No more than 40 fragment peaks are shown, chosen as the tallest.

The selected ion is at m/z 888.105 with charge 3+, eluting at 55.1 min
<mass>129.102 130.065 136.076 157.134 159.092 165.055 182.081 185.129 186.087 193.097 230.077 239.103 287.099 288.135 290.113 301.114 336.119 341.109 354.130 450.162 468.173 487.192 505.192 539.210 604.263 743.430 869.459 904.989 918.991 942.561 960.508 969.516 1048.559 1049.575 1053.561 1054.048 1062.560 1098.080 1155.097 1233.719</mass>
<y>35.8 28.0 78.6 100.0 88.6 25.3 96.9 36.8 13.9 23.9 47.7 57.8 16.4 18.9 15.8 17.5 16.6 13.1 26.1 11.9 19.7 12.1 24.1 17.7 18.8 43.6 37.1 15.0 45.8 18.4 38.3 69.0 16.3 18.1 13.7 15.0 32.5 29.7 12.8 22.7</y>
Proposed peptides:
#1 AISTEKIKAKYPDYEVTWANDGY	99%
Mods: none; Formula: C122H180N28O39; Calculated monoisotopic mass: 2661.2962 Da; Matched intensity: 84%; Cleavages seen: 12 of 22; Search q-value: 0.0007; Species: Homo sapiens
Labelled peaks:
m/z 136.076: immonium Y
m/z 157.134: a2
m/z 159.092: immonium W
m/z 182.081: y1
m/z 185.129: b2
m/z 186.087: internal AN
m/z 230.077: internal ND
m/z 239.103: y2
m/z 287.099: internal NDG
m/z 288.135: internal TW
m/z 301.114: internal AND
m/z 336.119: y3-H2O
m/z 354.130: y3
m/z 450.162: y4-H2O
m/z 468.173: y4
m/z 487.192: internal WAND
m/z 505.192: internal PDYE
m/z 539.210: y5
m/z 604.263: internal PDYEV
m/z 743.430: b7
m/z 869.459: b15²⁺
m/z 918.991: b16²⁺
m/z 942.561: b9
m/z 960.508: b17-H2O²⁺
m/z 969.516: b17²⁺
m/z 1054.048: b18-NH3²⁺
m/z 1062.560: b18²⁺
m/z 1098.080: b19²⁺
m/z 1155.097: b20²⁺
m/z 1233.719: b11

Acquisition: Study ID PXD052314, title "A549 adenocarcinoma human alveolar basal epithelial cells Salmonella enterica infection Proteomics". The study's record names Escherichia coli and Homo sapiens. Experimental condition: strain: A549; material: cells. Note that the peptides were measured with no protease digestion. Peptides were fragmented with HCD and the spectra were recorded on Orbitrap Exploris 480.